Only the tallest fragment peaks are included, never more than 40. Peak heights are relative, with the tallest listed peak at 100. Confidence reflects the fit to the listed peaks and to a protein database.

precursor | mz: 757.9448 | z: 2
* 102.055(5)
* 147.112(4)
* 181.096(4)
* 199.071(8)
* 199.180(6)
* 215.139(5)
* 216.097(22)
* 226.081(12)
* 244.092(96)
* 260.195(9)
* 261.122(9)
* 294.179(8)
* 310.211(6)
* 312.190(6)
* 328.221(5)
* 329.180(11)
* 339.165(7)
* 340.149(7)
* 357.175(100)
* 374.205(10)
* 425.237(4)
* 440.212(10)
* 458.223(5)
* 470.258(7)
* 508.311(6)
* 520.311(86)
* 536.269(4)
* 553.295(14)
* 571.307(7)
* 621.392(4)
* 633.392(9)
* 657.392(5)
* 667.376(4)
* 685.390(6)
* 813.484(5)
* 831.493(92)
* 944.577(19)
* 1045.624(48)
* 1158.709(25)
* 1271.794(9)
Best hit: unknown

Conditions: The origin of the sample is Actinia fragacea. The sample: extract: SDT buffer protein extract, trypsin digest. Cleaved with trypsin. Instrument | Q Exactive HF.